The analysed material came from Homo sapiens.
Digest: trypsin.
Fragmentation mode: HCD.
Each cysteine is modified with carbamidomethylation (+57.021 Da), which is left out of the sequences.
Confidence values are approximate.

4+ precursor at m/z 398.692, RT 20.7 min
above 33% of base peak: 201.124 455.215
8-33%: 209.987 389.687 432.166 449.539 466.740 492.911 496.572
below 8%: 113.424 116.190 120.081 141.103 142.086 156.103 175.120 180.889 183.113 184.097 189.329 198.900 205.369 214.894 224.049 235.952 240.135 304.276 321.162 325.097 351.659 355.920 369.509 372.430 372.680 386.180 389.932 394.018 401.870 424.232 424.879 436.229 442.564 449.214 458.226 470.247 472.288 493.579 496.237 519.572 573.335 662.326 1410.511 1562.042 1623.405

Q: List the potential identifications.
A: {"DLCRDNRPENFR": "99%"}

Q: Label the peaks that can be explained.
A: imm. F 120.081 | y1 175.120 | a2 201.124 | b9+++ 386.180 | y9+++ 401.870 | internal CRD 432.166 | y3 436.229 | y10+++ 455.215 | y7-NH3++ 458.226 | y7++ 466.740 | y11+++ 492.911 | y5 662.326